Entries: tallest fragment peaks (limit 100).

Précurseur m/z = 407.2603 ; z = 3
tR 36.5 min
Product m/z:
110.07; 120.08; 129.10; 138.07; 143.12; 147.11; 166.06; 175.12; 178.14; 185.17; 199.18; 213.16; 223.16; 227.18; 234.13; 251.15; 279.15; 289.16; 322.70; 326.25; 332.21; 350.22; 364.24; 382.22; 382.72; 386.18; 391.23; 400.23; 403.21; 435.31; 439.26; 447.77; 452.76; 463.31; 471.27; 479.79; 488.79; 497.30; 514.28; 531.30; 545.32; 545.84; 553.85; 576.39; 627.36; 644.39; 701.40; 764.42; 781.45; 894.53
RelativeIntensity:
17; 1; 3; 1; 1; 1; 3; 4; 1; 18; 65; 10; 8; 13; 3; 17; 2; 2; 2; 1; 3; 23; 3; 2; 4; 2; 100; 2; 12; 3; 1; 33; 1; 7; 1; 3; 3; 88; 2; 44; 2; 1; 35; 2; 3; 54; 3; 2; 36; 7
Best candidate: LIVIHLKNNR (prob. 99%)
Modified residues: none
Mass error: +2.5 ppm
Order taken from the database: none
Peaks accounted for:
y1: 175.12
y2: 289.16
y3: 403.21
y4: 531.30
y5: 644.39
y5(2+): 322.70
y6: 781.45
y6(2+): 391.23
y7: 894.53
y7(2+): 447.77
y8(2+): 497.30
y9(2+): 553.85
b2: 227.18
b3: 326.25
b5: 576.39
y3-NH3: 386.18
y4-NH3: 514.28
y5-NH3: 627.36
y6-NH3: 764.42
y6-NH3(2+): 382.72
y7-NH3(2+): 439.26
y8-NH3(2+): 488.79
a2: 199.18
int IV-CO: 185.17
int IV: 213.16
int IH-CO: 223.16
int IH: 251.15
int VIH: 350.22
int IHL: 364.24
int IVIH: 463.31
H immonium: 110.07

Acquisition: The material is from Homo sapiens. Cleavage enzyme: trypsin. Fragmentation: HCD.